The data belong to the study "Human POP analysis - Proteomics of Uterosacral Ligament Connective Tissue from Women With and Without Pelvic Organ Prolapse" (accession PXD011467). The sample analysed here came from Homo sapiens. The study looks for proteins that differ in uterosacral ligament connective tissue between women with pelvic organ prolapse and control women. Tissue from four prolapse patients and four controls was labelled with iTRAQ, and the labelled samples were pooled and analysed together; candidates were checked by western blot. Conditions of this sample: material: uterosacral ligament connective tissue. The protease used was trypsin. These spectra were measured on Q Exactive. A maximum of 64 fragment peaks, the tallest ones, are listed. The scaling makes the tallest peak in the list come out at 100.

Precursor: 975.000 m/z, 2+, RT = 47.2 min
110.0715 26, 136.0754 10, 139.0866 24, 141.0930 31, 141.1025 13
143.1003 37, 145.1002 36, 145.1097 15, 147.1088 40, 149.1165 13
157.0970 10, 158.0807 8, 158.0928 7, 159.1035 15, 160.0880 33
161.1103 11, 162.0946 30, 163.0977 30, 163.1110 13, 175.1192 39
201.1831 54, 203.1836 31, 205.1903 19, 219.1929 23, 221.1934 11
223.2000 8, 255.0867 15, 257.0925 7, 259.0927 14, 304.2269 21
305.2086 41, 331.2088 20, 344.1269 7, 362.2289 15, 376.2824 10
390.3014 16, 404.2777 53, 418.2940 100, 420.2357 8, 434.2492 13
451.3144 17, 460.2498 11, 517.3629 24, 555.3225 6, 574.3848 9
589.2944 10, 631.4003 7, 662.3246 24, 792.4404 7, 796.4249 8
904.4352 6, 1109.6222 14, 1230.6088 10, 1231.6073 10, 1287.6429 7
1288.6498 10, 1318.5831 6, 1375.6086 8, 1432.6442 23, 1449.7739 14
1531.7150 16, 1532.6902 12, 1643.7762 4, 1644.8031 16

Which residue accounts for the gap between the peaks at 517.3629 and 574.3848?
A residue mass of 57.0215, that of glycine (G), matches the observed gap of 57.0219.

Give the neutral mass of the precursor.
1947.985 Da. Working: subtract the proton mass 1.00728 from the m/z, then multiply by 2.

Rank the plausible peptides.
[iTRAQ8plex]-LVGGPMDASVEEEGVR
Match probability: 99%

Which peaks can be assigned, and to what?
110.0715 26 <unknown>, 136.0754 10 <unknown>, 139.0866 24 <unknown>, 141.0930 31 <unknown>, 141.1025 13 <unknown>
143.1003 37 <unknown>, 145.1002 36 <unknown>, 145.1097 15 <unknown>, 147.1088 40 <unknown>, 149.1165 13 <unknown>
157.0970 10 <unknown>, 158.0807 8 <unknown>, 158.0928 7 <y1-NH3>, 159.1035 15 <unknown>, 160.0880 33 <unknown>
161.1103 11 <unknown>, 162.0946 30 <unknown>, 163.0977 30 <unknown>, 163.1110 13 <unknown>, 175.1192 39 <y1>
201.1831 54 <unknown>, 203.1836 31 <unknown>, 205.1903 19 <unknown>, 219.1929 23 <unknown>, 221.1934 11 <unknown>
223.2000 8 <unknown>, 255.0867 15 <unknown>, 257.0925 7 <unknown>, 259.0927 14 <unknown>, 304.2269 21 <unknown>
305.2086 41 <unknown>, 331.2088 20 <y3>, 344.1269 7 <internal PMD>, 362.2289 15 <unknown>, 376.2824 10 <unknown>
390.3014 16 <a1>, 404.2777 53 <unknown>, 418.2940 100 <b1>, 420.2357 8 <unknown>, 434.2492 13 <unknown>
451.3144 17 <unknown>, 460.2498 11 <y4>, 517.3629 24 <b2>, 555.3225 6 <unknown>, 574.3848 9 <b3>
589.2944 10 <y5>, 631.4003 7 <b4>, 662.3246 24 <unknown>, 792.4404 7 <unknown>, 796.4249 8 <unknown>
904.4352 6 <y8>, 1109.6222 14 <unknown>, 1230.6088 10 <unknown>, 1231.6073 10 <unknown>, 1287.6429 7 <unknown>
1288.6498 10 <unknown>, 1318.5831 6 <y12>, 1375.6086 8 <y13>, 1432.6442 23 <y14>, 1449.7739 14 <unknown>
1531.7150 16 <y15>, 1532.6902 12 <unknown>, 1643.7762 4 <unknown>, 1644.8031 16 <unknown>

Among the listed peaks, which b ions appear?
b1, b2, b3 and b4.